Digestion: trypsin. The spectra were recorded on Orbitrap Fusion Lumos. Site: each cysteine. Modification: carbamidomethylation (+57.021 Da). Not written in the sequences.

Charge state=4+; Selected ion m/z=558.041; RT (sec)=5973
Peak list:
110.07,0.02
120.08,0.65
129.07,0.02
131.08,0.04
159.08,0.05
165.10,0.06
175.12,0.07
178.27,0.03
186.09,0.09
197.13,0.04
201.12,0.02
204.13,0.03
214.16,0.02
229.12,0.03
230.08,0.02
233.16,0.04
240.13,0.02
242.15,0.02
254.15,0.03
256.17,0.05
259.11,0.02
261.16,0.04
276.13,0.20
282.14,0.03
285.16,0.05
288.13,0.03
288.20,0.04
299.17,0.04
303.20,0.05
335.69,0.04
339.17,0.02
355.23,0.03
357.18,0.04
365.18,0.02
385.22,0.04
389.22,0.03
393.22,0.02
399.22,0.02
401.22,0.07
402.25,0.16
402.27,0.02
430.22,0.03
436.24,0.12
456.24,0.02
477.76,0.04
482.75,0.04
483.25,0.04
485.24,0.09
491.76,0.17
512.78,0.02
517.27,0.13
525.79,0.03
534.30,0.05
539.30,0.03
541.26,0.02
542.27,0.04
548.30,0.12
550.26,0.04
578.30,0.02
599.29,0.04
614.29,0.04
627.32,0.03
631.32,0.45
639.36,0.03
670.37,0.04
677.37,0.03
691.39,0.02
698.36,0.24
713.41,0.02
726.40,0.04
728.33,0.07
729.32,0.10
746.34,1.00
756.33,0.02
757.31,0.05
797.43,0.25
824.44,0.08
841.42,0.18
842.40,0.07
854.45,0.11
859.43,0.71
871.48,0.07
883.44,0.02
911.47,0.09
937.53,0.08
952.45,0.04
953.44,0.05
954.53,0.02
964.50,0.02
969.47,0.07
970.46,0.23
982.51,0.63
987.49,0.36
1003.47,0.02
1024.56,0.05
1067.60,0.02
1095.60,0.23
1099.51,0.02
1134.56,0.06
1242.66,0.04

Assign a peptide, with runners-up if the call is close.
1. ASFVHGVVGQLFQIDNDNIR [99%]

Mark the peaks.
746.34 -> y6, 859.43 -> y7, 120.08 -> Imm-F, 982.51 -> b10, 631.32 -> y5, 987.49 -> y8, 797.43 -> b8, 698.36 -> b7, 970.46 -> y8-NH3, 1095.60 -> b11, 276.13 -> int(FQ), 841.42 -> y7-H2O, 491.76 -> b10++, 402.25 -> y3, 517.27 -> y4, 548.30 -> b11++, 854.45 -> b9, 729.32 -> y6-NH3, 186.09 -> int(GQ), 485.24 -> y8-H2O++, 175.12 -> y1, 969.47 -> y8-H2O, 728.33 -> y6-H2O, 842.40 -> y7-NH3, 1134.56 -> y9, 159.08 -> b2, 285.16 -> int(VGQ), 256.17 -> int(GVV), 233.16 -> int(LF-CO), 357.18 -> int(QID), 670.37 -> a7, 599.29 -> b6, 542.27 -> b5, 131.08 -> a2, 483.25 -> b10-H2O++ iso1, 288.20 -> y2, 482.75 -> b10-H2O++, 385.22 -> y3-NH3, 614.29 -> y5-NH3, 1242.66 -> b12, 299.17 -> int(GQL), 261.16 -> int(LF), 389.22 -> int(QLF), 430.22 -> y7++, 539.30 -> b11-H2O++, 229.12 -> int(ID), 288.13 -> b3-H2O, 964.50 -> b10-H2O, 399.22 -> b8++, 230.08 -> int(DN), 201.12 -> int(ID-CO), 214.16 -> int(QL-CO), 242.15 -> int(QL), 110.07 -> Imm-H, 1067.60 -> a11, 393.22 -> int(VHGV)

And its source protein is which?
Structural maintenance of chromosomes protein 2 (SMC2, P38989), residues 520 to 539.